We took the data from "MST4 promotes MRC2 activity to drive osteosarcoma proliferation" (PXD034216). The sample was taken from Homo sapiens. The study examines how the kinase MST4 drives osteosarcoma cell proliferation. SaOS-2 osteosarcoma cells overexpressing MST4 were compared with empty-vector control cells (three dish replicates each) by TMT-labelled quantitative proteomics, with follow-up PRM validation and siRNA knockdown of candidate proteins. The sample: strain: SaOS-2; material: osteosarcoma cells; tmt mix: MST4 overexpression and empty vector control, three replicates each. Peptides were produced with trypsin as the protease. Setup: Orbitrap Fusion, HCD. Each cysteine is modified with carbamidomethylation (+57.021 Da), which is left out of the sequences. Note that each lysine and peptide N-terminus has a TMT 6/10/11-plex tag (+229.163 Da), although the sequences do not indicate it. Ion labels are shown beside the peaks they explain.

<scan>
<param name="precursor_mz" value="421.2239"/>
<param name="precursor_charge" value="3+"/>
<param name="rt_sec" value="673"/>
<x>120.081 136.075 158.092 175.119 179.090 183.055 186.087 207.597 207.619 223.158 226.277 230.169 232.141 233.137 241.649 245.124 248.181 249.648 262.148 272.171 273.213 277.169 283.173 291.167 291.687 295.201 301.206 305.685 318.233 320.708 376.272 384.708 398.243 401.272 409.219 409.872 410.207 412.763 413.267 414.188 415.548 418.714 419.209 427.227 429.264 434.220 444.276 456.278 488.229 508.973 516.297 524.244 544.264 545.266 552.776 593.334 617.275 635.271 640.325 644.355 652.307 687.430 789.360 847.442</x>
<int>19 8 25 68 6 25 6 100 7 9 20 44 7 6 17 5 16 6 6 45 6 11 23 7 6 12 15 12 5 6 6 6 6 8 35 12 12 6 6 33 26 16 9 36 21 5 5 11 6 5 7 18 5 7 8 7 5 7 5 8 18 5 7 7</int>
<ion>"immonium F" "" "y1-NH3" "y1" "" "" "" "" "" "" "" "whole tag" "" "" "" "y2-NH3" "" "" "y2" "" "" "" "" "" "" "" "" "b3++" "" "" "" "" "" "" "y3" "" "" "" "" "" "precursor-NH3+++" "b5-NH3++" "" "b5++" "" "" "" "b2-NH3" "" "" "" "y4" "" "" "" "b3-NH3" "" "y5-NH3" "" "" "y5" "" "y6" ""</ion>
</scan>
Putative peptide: RSHQDFSR
P(correct): 0.99
Modifications: only the fixed ones; Formula: C50[13C]4H85N18[15N]O16; Theoretical neutral mass: 1260.6526 Da; Precursor mass error: -2.2 ppm; Protein: Cytoskeleton-associated protein 4 (CKAP4, Q07065); Species: Homo sapiens; Precursor neutral mass: 1260.650 Da